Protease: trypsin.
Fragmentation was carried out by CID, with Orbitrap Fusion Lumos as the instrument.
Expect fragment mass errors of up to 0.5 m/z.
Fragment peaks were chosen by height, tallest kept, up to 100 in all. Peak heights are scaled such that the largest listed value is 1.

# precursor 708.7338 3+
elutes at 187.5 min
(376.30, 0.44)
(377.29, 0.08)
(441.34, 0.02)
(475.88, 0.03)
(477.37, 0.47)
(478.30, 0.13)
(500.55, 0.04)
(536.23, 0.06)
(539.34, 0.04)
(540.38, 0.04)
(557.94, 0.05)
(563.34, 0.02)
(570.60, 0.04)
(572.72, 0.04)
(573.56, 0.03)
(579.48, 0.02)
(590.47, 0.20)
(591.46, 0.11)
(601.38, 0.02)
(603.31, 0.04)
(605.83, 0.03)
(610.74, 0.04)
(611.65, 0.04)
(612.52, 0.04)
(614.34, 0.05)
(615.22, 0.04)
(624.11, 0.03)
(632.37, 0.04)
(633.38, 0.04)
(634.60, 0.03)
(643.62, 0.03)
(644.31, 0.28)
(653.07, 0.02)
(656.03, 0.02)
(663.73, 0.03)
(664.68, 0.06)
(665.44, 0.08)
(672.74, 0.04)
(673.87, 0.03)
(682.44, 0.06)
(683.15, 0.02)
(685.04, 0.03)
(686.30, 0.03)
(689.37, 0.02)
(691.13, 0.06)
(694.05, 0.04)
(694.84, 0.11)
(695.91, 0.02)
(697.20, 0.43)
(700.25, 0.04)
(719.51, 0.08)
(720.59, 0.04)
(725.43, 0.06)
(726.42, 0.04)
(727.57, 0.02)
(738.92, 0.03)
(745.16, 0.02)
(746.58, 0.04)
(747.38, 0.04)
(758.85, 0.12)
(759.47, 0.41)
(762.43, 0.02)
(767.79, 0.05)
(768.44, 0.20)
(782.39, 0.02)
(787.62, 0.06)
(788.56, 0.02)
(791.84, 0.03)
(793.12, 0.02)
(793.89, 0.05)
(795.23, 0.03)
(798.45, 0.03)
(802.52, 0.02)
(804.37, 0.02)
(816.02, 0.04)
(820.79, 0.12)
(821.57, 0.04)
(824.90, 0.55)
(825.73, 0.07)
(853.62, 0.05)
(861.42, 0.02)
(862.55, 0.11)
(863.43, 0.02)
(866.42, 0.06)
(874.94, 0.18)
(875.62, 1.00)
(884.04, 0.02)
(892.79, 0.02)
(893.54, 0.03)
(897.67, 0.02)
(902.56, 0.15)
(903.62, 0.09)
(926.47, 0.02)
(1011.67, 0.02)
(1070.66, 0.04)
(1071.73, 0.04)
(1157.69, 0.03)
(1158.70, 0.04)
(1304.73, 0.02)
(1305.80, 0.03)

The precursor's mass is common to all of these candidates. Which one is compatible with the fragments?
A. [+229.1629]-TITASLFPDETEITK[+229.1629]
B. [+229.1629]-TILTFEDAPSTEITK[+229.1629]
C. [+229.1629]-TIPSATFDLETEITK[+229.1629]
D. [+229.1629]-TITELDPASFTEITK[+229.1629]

Answer: D
Ion types: b and y; matched: 8 for A, 7 for B, 7 for C and 14 for D.

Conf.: 0.99
Assignments:
- y1, 376.30
- y1 13C, 377.29
- y2, 477.37
- y2 13C, 478.30
- y8++, 563.34
- y3, 590.47
- b10-H2O++ or b10-NH3++, 644.31
- b11-H2O++ or b11-NH3++, 694.84
- y4, 719.51
- y4 13C, 720.59
- b12-H2O++, 758.85
- b5, 787.62
- b5 13C, 788.56
- y5-H2O, 802.52
- b13++, 824.90
- b14++, 874.94
- b6, 902.56
- b6 13C, 903.62
- b8, 1070.66
- b9, 1157.69
- b10, 1304.73